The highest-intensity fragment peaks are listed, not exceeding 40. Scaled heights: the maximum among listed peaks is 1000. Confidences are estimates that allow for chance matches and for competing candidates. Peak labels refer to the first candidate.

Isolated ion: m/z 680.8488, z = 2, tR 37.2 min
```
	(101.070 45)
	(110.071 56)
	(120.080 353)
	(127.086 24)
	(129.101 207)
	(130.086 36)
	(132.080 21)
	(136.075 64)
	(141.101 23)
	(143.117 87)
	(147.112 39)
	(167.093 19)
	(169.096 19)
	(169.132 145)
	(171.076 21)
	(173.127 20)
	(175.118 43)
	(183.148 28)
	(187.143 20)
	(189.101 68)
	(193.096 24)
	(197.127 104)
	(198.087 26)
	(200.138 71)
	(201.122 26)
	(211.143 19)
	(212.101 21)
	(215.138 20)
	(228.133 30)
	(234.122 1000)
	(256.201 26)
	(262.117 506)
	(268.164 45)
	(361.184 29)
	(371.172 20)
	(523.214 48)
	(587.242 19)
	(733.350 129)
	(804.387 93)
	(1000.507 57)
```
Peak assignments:
120.080 imm. F
129.101 y1-H2O
130.086 y1-NH3
141.101 internal AP-CO
147.112 y1
169.096 internal AP
169.132 internal VP-CO
183.148 internal PI-CO
197.127 internal VP
211.143 internal PI
234.122 a2
262.117 b2
268.164 internal PVA
361.184 b3
371.172 internal PIC[+57.0215]
523.214 y4
587.242 internal PIC[+57.0215]TD
733.350 y6
804.387 y7
1000.507 y9
Top hit: [+57.0215]-GFVPVAPIC[+57.0215]TDK (more likely than not)
Measured neutral mass: 1359.683 Da

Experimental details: Digestion of the proteins employed trypsin. Precursors were fragmented using HCD.